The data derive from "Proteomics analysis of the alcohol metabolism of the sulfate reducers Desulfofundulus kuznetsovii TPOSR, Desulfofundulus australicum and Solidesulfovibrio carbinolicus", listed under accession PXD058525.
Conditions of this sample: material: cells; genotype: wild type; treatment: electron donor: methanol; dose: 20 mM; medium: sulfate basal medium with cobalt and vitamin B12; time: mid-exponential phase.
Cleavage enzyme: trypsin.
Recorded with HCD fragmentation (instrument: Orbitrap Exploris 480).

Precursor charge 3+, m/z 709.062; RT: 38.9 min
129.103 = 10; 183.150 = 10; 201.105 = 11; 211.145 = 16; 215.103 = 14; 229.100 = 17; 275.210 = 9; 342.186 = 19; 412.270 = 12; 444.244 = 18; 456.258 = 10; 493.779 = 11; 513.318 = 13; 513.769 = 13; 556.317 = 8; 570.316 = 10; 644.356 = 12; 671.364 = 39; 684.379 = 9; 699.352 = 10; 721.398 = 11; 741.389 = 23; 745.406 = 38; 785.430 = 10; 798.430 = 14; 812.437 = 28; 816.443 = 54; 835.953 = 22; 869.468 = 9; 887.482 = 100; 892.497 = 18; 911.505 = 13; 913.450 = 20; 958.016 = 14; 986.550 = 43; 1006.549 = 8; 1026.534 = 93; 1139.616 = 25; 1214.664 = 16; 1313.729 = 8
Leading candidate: IPMLTQGAVDIVAATMTHKK - confident, 99%
Molecular formula: C93H161N25O27S2
Theoretical neutral mass: 2124.1435 Da
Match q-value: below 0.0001
Protein match: Amino acid ABC transporter substrate-binding protein (C3Y92_19265, A0A4P6HPM8)
Observed mass: 2124.164 Da
Order taken from the database: G7-A8
Annotation:
y(2)	275.21
y(3)	412.27
y(4)	513.32
y(5)	644.36
y(6)	745.41
y(7)	816.44
y(8)	887.48
y(8)++	444.24
y(9)	986.55
y(9)++	493.78
y(11)	1214.66
y(12)	1313.73
y(14)++	721.40
y(15)++	785.43
y(16)++	835.95
y(17)++	892.50
y(18)++	958.02
y(19)++	1006.55
y(19)+++	671.36
b(2)	211.15
b(3)	342.19
b(5)	556.32
b(6)	684.38
b(8)	812.44
b(9)	911.51
b(10)	1026.53
b(11)	1139.62
y(1)-H2O	129.10
y(7)-H2O	798.43
y(8)-H2O	869.47
a(2)	183.15
internal-PM-CO	201.11
internal-VD	215.10
internal-PM	229.10